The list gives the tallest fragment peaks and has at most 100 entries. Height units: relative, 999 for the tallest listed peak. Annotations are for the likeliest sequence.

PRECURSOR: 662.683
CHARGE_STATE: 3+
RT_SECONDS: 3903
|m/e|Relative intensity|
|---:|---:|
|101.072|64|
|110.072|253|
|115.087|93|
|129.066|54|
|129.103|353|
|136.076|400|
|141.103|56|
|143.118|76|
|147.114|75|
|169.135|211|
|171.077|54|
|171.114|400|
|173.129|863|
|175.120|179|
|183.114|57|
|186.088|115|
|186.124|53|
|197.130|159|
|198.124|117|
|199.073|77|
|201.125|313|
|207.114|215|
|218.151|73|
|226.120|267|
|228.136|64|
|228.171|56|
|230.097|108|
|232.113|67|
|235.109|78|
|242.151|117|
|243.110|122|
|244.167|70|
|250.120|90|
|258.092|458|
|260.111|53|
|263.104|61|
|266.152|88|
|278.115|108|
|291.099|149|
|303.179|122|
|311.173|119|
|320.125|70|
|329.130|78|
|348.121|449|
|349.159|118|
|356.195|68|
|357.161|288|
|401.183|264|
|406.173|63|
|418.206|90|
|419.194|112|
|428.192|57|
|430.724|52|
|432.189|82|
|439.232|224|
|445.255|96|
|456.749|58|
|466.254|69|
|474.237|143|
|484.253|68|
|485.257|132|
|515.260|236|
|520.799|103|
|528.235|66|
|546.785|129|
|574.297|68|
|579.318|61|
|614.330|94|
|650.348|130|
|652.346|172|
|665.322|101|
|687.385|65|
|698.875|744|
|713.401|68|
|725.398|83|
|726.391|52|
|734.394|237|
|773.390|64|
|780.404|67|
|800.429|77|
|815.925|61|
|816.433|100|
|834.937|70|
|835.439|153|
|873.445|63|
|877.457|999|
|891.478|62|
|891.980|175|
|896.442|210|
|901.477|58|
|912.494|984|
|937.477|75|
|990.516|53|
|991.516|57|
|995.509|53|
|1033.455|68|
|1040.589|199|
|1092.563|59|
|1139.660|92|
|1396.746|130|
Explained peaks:
175.120 → y1 +R
303.179 → y2 +Q
445.255 → y4 +AA
574.297 → y5 +E
687.385 → y6 +L
912.494 → y8 +PQ
456.749 → y8^2
1040.589 → y9 +K
520.799 → y9^2
1139.660 → y10 +V
650.348 → y11^2 +C[Carbamidomethyl]
1396.746 → y12 +P
698.875 → y12^2
734.394 → y13^2 +A
815.925 → y14^2 +Y
171.114 → b2 +LG
242.151 → b3 +A
356.195 → b4 +N
143.118 → a2
243.110 → internal-GAN
329.130 → internal-APC[Carbamidomethyl]
357.161 → internal-PC[Carbamidomethyl]V
406.173 → internal-GANY
485.257 → internal-PC[Carbamidomethyl]VK
101.072 → Imm-Q
136.076 → Imm-Y
816.433 → y14^2 isotope
Best match: LGANYAPC[Carbamidomethyl]VKPQLEAAQR (99%)
Mods: carbamidomethylation on C8 | Molecular formula: C86H140N26O26S | Monoisotopic mass: 1985.0153 Da | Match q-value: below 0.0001 | Protein: Branched-chain-amino-acid aminotransferase (BAT21, A0A1D8PH42) | Observed mass: 1985.027 Da | Order not fixed by the main ion series: L1-G2, P11-Q12

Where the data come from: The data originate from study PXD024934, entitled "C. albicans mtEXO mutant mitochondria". The sample comes from Candida albicans. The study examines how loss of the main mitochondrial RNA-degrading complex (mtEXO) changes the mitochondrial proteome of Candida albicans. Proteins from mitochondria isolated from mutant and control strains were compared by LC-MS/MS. The digest was prepared with trypsin. The instrument in this experiment was LTQ Orbitrap Elite; ions were fragmented by HCD.